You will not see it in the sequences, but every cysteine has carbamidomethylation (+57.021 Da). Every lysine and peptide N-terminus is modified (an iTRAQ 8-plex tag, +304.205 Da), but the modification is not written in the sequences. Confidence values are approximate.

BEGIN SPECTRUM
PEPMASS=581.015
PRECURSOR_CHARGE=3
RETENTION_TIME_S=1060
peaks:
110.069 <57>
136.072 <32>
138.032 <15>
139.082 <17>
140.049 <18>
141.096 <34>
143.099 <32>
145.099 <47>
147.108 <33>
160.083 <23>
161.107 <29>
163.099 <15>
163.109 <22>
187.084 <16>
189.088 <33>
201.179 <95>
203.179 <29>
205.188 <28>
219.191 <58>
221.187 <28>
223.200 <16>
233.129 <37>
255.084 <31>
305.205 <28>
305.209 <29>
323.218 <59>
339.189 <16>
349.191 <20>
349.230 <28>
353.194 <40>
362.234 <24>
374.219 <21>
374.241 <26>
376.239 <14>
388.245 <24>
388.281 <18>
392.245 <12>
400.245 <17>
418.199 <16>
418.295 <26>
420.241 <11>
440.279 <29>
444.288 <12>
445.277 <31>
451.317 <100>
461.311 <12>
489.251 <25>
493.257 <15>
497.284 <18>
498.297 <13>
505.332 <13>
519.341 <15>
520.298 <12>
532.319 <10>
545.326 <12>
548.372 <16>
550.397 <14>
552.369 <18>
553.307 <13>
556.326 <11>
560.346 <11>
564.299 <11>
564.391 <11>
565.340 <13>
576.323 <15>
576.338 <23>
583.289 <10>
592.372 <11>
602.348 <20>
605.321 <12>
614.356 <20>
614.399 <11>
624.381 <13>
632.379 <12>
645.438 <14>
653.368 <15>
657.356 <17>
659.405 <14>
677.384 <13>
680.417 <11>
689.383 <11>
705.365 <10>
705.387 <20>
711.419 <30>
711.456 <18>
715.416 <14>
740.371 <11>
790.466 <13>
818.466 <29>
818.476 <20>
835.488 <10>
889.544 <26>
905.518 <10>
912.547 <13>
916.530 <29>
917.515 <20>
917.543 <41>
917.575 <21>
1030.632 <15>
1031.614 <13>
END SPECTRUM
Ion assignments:
451.32  y1
461.31  b1
576.34  b2
705.39  b3
353.19  b3++
818.47  b4
917.54  b5
1030.63  b6
677.38  a3
790.47  a4
889.54  a5
Best match: RDEIVIPYK
Probability correct: 0.90
Calculated monoisotopic mass: 1740.0395 Da
Bonds covered: 7 of 8
Residues whose order the peaks leave open: P7-Y8

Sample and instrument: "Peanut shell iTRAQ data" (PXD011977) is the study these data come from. Sample organism: Arachis hypogaea. Sample conditions: run type: fraction series; material: shell; extract: high-pH reversed-phase peptide fraction; itraq channels: mixed treatment conditions. Proteolysis was carried out with trypsin. Acquisition was done on TripleTOF 5600.